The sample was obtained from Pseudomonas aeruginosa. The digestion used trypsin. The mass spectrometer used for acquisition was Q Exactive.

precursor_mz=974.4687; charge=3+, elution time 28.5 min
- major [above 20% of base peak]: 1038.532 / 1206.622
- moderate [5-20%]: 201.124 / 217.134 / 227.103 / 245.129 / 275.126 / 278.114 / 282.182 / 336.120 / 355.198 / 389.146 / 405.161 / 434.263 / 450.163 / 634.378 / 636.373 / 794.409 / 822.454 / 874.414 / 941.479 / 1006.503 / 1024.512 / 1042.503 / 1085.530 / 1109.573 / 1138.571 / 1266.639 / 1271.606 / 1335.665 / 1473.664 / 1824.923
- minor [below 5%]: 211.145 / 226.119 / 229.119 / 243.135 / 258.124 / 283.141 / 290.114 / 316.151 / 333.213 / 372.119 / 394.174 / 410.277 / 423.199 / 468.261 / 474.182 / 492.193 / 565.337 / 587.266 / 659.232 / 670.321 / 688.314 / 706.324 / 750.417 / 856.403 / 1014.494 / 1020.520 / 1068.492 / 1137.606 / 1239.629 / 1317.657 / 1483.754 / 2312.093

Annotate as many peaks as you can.
y3: 333.213
y4: 434.263
y6: 634.378
y7: 794.409
y8: 941.479
y9: 1038.532
y10: 1109.573
y11: 1206.622
y12: 1335.665
b3: 336.120
b4: 450.163
b9: 1014.494
b10: 1085.530
b11: 1271.606
b13: 1473.664
y9-H2O: 1020.520
y12-H2O: 1317.657
b6-NH3: 659.232
internal SI: 201.124
internal PL: 211.145
internal PF-CO: 217.134
internal PE: 227.103
internal DL: 229.119
internal LE: 243.135
internal PF: 245.129
internal AW: 258.124
internal YN: 278.114
internal PLA: 282.182
internal SDL: 316.151
internal PEK: 355.198
internal WSD: 389.146
internal PFC[+57.0215]: 405.161
internal KPLA: 410.277
internal PLAW: 468.261
internal PFC[+57.0215]S: 492.193
internal PEKPL: 565.337
internal PEKPLA: 636.373
internal PLAWSD: 670.321
internal PFC[+57.0215]SIT: 706.324

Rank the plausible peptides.
DGYNPEKPLAWSDLEPAPFC[+57.0215]SITSVK
Estimated probability: 0.90
Next best: none in contention